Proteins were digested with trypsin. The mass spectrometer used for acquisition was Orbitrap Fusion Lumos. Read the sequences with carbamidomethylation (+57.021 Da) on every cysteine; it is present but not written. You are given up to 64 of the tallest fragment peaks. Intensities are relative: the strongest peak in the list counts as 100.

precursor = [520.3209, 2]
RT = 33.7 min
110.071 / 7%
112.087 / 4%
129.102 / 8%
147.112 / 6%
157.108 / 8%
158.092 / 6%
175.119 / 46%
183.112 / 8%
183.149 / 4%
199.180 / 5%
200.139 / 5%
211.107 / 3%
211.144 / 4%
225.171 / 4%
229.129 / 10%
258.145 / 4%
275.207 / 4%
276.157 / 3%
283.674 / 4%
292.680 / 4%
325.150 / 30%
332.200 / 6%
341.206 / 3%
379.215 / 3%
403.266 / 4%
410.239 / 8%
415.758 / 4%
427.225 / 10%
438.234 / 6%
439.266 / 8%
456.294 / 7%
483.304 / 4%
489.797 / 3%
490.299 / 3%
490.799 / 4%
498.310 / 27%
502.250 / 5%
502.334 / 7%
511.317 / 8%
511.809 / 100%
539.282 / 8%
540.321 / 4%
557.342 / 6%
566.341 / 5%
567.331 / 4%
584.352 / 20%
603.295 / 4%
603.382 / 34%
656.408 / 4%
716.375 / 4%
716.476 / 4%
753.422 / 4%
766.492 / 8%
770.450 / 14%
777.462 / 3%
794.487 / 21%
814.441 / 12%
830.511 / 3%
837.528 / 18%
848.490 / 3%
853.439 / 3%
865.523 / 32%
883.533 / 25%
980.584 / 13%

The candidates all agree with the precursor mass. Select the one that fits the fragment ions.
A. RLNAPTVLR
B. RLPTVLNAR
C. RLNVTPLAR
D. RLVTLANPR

RLNVTPLAR, choice C. b and y ion matches: 5 for A, 5 for B, 12 for C and 5 for D.

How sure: very strong, 99%
Peaks accounted for:
175.119  y1
456.294  y4
557.342  y5
656.408  y6
770.450  y7
883.533  y8
483.304  b4
584.352  b5
292.680  b5^2
341.206  b6^2
794.487  b7
865.523  b8
157.108  y1-18
158.092  y1-17
229.129  y2-17
439.266  y4-17
753.422  y7-17
566.341  b5-18
283.674  b5-18^2
332.200  b6-18^2
777.462  b7-17
848.490  b8-17
766.492  a7
837.528  a8
511.317  precursor-18^2
511.809  precursor-17^2
183.149  internal-PL-28
211.144  internal-PL
112.087  immonium R-17